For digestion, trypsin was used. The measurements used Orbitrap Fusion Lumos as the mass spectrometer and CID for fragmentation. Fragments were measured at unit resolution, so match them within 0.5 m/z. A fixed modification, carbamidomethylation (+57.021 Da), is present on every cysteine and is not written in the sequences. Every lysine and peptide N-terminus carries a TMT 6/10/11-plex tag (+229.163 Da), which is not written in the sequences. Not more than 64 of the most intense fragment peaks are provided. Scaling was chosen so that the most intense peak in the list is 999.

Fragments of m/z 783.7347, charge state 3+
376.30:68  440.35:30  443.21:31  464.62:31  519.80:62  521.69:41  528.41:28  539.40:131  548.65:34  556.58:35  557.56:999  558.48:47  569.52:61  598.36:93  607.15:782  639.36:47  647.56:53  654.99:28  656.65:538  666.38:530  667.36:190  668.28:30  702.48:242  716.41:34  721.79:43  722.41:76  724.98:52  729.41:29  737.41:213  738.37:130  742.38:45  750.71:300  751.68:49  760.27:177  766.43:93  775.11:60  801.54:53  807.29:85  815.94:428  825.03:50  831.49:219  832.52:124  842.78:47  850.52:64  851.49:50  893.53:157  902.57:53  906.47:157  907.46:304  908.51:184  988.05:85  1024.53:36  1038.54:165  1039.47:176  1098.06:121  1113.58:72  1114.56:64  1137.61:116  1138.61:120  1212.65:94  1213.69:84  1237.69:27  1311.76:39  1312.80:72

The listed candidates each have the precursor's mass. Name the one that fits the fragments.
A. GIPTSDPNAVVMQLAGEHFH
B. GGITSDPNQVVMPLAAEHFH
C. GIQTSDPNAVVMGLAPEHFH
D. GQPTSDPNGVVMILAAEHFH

C fits best. Totals of matched b and y ions: 5 for A, 4 for B, 16 for C and 3 for D.

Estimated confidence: 99%
Marked peaks:
557.56 → b9++
607.15 → b10++
656.65 → b11++
666.38 → y5
907.46 → y8
750.71 → b13++
702.48 → y13-H2O++
831.49 → b6
737.41 → y6
667.36 → y5 M+1
908.51 → y8 M+1
760.27 → y14++
1038.54 → y9
738.37 → y6 M+1
832.52 → b6 M+1
1137.61 → y10
1212.65 → b10
807.29 → b14++
1213.69 → b10 M+1
1113.58 → b9
850.52 → y7
1114.56 → b9 M+1
519.80 → y9++
569.52 → y10++
1311.76 → b11
716.41 → b5
440.35 → y3
528.41 → b3